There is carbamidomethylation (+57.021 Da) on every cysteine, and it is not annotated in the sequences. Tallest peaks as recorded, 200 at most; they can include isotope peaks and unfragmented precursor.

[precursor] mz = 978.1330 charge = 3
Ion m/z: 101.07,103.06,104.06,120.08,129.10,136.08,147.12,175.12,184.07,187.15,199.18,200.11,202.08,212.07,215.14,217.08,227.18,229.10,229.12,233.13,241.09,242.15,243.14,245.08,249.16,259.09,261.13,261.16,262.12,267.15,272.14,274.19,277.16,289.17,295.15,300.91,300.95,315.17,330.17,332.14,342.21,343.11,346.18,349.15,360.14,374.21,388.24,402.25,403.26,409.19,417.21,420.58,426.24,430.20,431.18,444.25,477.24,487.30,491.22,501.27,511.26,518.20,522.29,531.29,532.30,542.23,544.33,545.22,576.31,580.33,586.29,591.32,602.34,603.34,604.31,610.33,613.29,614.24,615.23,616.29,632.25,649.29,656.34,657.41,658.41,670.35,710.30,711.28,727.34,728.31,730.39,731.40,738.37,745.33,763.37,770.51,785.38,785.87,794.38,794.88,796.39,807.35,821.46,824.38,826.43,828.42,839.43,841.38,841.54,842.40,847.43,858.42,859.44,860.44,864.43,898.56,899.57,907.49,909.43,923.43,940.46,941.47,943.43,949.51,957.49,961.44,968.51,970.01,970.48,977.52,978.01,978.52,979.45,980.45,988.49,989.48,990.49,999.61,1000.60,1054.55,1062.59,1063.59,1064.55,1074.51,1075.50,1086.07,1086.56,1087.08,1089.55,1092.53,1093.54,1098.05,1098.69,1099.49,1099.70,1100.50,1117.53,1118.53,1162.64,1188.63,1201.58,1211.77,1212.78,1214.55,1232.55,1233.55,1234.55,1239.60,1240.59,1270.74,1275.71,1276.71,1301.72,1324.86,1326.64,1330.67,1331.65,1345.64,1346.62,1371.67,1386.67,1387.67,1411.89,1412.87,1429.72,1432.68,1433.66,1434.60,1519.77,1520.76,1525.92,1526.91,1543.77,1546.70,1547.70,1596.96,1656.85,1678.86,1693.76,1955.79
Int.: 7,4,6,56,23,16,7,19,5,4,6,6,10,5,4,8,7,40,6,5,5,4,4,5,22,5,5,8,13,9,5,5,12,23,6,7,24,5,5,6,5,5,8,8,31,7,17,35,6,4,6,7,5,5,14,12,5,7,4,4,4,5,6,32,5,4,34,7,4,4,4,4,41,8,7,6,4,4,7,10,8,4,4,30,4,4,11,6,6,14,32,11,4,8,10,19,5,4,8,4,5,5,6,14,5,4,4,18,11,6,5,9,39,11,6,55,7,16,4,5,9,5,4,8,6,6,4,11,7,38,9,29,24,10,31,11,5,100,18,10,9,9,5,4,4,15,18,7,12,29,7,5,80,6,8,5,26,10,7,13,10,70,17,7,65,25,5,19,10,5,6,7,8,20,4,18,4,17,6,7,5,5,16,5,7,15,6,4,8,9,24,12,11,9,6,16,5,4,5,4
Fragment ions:
1232.55: y10
120.08: immonium F
602.34: y5
859.44: y7
402.25: y3
531.29: y4
730.39: y6
988.49: y8
1092.53: b10
1117.53: y9
1233.55: y10 M+1
289.17: y2
1239.60: b11
175.12: y1
1345.64: y11
1432.68: y12
444.25: b4
860.44: y7 M+1
731.40: y6 M+1
763.37: b7
1240.59: b11 M+1
616.29: b6
1118.53: y9 M+1
1546.70: y13
603.34: y5 M+1
794.38: b14++
349.15: internal-FNS
1093.54: b10 M+1
970.48: y8-H2O
101.07: immonium Q
1214.55: y10-H2O
1547.70: y13 M+1
403.26: y3 M+1
842.40: y7-NH3
961.44: b9-H2O
1234.55: y10 M+2
315.17: internal-NSL
1387.67: b12 M+1
426.24: b4-H2O
785.38: b14-H2O++
430.20: internal-NSLD
477.24: internal-FSEI
272.14: y2-NH3
1386.67: b12
330.17: internal-SEI
532.30: y4 M+1
409.19: internal-FFN
785.87: b14-NH3++
501.27: b5
1074.51: b10-H2O
794.88: b14++ M+1
Shortlist:
* SDKIGDFSEIFFNSLDEEEQAELNR | 0.99
Elemental formula: C127H190N32O48 | Calculated mass: 2931.3410 Da | Precursor error: +12.3 ppm | Bonds covered: 19 of 24 | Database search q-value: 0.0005 | From protein: MarR family transcriptional regulator (CKN69_01275, A0A7Z8D1P9) | Species: Carnobacterium divergens | Residues the ladder does not order: S1-I4, S8-I10
Likely interfering peptide: NNMANSLLVTGAILGVNVR, 2+, precursor 978.55. Ions: b2 229.10, y2 274.19, b3 360.14, y3 388.24, b4 431.18, y4 487.30, y5 544.33, b5 545.22, b6 632.25, y6 657.41, b7 745.33, y8 841.54, b8 858.42, y9 898.56, y10 999.61, y12 1211.77, y13 1324.86, y14 1411.89, y15 1525.92, y16 1596.96

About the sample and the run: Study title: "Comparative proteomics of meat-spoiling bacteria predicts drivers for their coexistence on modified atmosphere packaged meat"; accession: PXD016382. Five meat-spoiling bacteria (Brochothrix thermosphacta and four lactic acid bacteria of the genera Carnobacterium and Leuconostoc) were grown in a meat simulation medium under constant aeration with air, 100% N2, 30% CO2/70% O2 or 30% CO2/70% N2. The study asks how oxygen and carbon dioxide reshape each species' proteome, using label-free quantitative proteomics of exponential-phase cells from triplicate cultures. Sample details: material: bacterial cells; medium: meat simulation medium; time: exponential growth phase. Digestion protease: trypsin. Which instrument and fragmentation? Q Exactive HF-X and HCD.